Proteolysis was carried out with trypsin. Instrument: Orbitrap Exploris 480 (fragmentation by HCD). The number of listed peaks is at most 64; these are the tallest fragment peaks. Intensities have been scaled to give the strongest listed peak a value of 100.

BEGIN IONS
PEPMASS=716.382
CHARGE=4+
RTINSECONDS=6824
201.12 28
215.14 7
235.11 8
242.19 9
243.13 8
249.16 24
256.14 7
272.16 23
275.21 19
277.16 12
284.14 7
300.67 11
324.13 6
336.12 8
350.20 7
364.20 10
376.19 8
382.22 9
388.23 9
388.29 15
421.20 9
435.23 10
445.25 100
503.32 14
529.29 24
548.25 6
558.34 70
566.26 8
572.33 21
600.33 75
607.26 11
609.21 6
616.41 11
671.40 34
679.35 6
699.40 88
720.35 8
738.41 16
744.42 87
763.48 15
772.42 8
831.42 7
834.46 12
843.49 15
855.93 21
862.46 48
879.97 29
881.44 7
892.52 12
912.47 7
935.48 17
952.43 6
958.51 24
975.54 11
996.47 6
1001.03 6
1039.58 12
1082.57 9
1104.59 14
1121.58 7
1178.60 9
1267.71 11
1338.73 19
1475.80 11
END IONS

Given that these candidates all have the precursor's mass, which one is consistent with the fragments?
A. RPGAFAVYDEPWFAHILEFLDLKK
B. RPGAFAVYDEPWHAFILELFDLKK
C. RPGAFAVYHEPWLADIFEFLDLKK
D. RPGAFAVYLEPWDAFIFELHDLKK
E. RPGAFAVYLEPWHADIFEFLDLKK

Answer: E
Ion types: b and y; matched: 15 for A, 14 for B, 20 for C, 18 for D and 25 for E.

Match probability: 0.99
Annotation: 699.40: b7, 600.33: b6, 862.46: b8, 671.40: a7, 879.97: y14++, 249.16: int YL-CO, 529.29: b5, 958.51: b9-NH3, 855.93: b15++, 572.33: a6, 1338.73: y11, 275.21: y2, 935.48: y15-H2O++, 738.41: y12++, 763.48: y6, 388.29: y3, 1104.59: b10, 503.32: y4, 892.52: y7, 834.46: a8, 277.16: int YL, 1039.58: y8, 616.41: y5, 1475.80: y12, 975.54: b9, 1267.71: y10, 607.26: int PWHAD, 300.67: b6++, 242.19: int LK, 1082.57: y17++, 421.20: int PWH, 382.22: b4, 720.35: int PWHADI, 243.13: int LE, 376.19: int DIF, 284.14: int PW, 256.14: b5-H2O++, 215.14: int LE-CO, 350.20: b7++, 912.47: b16++, 1001.03: y16++